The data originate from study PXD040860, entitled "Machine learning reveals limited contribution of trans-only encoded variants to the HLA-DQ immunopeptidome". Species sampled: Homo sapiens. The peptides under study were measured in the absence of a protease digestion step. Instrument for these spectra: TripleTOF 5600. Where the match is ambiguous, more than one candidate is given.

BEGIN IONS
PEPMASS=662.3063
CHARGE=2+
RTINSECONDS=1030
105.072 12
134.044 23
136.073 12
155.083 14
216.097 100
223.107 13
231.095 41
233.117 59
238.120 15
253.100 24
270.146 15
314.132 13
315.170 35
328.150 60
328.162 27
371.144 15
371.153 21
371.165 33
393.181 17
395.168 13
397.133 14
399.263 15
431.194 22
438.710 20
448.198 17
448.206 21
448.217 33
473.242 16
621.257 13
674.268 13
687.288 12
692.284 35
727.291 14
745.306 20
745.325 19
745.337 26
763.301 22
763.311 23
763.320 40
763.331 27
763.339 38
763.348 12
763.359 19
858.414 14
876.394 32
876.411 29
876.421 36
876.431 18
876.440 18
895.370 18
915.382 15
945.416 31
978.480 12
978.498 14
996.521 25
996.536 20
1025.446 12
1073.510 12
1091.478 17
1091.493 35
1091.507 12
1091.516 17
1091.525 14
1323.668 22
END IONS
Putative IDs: {"GPTDSYAAISQVD": "very high, 99%"}
Elemental formula: C56H86N14O23; Calculated mass: 1322.5990 Da; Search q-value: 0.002; Protein match: Clathrin light chain A (CLTA, P09496); Precursor neutral mass: 1322.598 Da; Order not fixed by the main ion series: G1-P2, T3-D4, S5-Y6, S10-Q11
Assigned peaks: y1 at 134.044; imm Y at 136.073; b2 at 155.083; y2 at 233.117; b3-H2O at 238.120; internal-SQV at 315.170; b4 at 371.153; internal-SYAA at 393.181; y4 at 448.206; b6 at 621.257; b7-H2O at 674.268; b7 at 692.284; b8-H2O at 745.306; b8 at 763.331; b9-H2O at 858.414; b9 at 876.411; b10-H2O at 945.416; b11-H2O at 1073.510; b11 at 1091.507